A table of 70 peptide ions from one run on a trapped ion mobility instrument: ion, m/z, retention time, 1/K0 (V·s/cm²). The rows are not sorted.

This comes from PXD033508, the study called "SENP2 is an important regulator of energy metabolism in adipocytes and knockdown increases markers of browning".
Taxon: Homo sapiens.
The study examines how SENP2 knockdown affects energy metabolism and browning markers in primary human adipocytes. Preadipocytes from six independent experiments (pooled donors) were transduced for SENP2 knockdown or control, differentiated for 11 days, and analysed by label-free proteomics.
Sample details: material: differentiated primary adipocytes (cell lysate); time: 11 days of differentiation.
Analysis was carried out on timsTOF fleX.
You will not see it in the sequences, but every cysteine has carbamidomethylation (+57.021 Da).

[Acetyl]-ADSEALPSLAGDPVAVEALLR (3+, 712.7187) RT 79.9 min; 1/K0 = 1.015
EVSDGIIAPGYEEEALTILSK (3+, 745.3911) RT 75.0 min; 1/K0 = 0.943
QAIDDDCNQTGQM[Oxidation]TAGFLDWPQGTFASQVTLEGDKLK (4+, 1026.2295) RT 66.6 min; 1/K0 = 1.157
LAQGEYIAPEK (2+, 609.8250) RT 10.2 min; 1/K0 = 0.886
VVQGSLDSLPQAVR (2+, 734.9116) RT 30.2 min; 1/K0 = 0.986
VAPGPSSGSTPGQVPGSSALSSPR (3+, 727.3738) RT 19.9 min; 1/K0 = 0.983
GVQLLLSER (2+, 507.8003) RT 33.5 min; 1/K0 = 0.852
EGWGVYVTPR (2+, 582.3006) RT 35.2 min; 1/K0 = 0.883
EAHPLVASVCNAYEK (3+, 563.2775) RT 19.5 min; 1/K0 = 0.846
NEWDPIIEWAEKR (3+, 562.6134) RT 63.9 min; 1/K0 = 0.822
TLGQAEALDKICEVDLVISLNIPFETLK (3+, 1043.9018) RT 80.0 min; 1/K0 = 1.202
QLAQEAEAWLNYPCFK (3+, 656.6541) RT 65.6 min; 1/K0 = 0.895
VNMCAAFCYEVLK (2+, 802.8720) RT 51.2 min; 1/K0 = 1.048
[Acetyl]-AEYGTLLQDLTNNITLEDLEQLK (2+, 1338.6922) RT 81.2 min; 1/K0 = 1.412
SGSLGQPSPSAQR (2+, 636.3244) RT 5.4 min; 1/K0 = 0.886
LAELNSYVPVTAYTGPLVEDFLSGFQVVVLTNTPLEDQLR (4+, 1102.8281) RT 81.9 min; 1/K0 = 1.259
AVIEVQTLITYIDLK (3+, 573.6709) RT 79.5 min; 1/K0 = 0.836
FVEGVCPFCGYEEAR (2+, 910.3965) RT 40.5 min; 1/K0 = 1.081
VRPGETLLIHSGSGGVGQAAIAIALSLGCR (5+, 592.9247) RT 74.9 min; 1/K0 = 0.870
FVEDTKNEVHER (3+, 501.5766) RT 5.2 min; 1/K0 = 0.782
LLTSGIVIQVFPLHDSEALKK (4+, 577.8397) RT 55.0 min; 1/K0 = 0.833
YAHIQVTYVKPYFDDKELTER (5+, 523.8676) RT 36.0 min; 1/K0 = 0.820
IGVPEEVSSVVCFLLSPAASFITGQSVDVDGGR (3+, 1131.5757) RT 81.8 min; 1/K0 = 1.113
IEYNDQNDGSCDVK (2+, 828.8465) RT 6.5 min; 1/K0 = 0.992
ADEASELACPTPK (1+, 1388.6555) RT 9.9 min; 1/K0 = 1.544
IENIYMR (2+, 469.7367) RT 18.5 min; 1/K0 = 0.785
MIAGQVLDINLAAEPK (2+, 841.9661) RT 51.8 min; 1/K0 = 1.095
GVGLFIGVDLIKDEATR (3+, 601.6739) RT 66.2 min; 1/K0 = 0.799
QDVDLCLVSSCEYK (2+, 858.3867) RT 36.3 min; 1/K0 = 1.051
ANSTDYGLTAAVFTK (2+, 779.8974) RT 41.6 min; 1/K0 = 1.024
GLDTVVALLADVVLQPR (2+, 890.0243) RT 81.8 min; 1/K0 = 1.190
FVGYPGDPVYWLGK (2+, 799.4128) RT 64.0 min; 1/K0 = 1.010
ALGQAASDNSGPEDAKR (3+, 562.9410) RT 5.2 min; 1/K0 = 0.818
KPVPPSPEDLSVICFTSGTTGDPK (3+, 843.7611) RT 45.2 min; 1/K0 = 0.939
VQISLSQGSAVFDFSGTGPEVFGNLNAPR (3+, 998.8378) RT 75.1 min; 1/K0 = 1.177
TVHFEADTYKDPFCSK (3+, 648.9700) RT 29.0 min; 1/K0 = 0.886
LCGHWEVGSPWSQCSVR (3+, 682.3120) RT 36.8 min; 1/K0 = 0.837
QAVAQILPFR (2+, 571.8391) RT 43.5 min; 1/K0 = 0.866
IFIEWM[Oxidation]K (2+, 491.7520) RT 39.5 min; 1/K0 = 0.795
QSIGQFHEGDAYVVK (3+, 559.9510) RT 22.8 min; 1/K0 = 0.848
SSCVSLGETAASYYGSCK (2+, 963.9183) RT 32.2 min; 1/K0 = 1.116
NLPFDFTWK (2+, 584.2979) RT 64.6 min; 1/K0 = 0.855
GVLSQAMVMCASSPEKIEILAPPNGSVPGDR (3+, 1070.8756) RT 56.8 min; 1/K0 = 1.066
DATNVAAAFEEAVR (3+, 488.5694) RT 55.3 min; 1/K0 = 0.794
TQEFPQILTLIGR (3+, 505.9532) RT 73.9 min; 1/K0 = 0.792
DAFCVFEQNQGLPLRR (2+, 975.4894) RT 46.6 min; 1/K0 = 1.178
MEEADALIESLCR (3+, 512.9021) RT 55.3 min; 1/K0 = 0.804
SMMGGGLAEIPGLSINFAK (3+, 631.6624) RT 71.6 min; 1/K0 = 0.907
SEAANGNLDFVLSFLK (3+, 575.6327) RT 79.9 min; 1/K0 = 0.822
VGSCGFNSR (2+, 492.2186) RT 5.5 min; 1/K0 = 0.800
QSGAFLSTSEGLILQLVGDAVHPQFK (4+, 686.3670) RT 80.7 min; 1/K0 = 0.942
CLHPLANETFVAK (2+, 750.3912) RT 21.9 min; 1/K0 = 1.017
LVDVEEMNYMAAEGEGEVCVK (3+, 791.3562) RT 51.9 min; 1/K0 = 1.016
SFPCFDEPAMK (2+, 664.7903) RT 38.4 min; 1/K0 = 0.909
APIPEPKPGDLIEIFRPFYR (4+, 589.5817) RT 74.0 min; 1/K0 = 0.896
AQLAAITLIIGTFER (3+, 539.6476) RT 80.5 min; 1/K0 = 0.857
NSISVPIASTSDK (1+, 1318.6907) RT 19.6 min; 1/K0 = 1.532
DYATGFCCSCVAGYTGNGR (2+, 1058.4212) RT 32.1 min; 1/K0 = 1.142
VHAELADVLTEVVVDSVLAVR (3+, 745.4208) RT 81.1 min; 1/K0 = 1.001
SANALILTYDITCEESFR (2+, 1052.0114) RT 66.5 min; 1/K0 = 1.169
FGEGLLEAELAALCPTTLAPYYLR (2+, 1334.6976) RT 80.4 min; 1/K0 = 1.357
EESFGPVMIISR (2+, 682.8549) RT 49.0 min; 1/K0 = 0.958
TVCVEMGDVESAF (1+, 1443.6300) RT 54.8 min; 1/K0 = 1.544
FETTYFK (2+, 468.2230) RT 24.4 min; 1/K0 = 0.780
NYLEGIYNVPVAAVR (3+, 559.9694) RT 51.5 min; 1/K0 = 0.840
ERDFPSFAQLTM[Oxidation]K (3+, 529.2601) RT 39.2 min; 1/K0 = 0.749
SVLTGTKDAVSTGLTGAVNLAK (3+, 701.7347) RT 44.4 min; 1/K0 = 1.011
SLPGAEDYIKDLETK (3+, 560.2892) RT 46.2 min; 1/K0 = 0.820
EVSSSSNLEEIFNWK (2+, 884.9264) RT 63.6 min; 1/K0 = 1.095
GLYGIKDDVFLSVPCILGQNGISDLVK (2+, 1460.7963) RT 79.4 min; 1/K0 = 1.466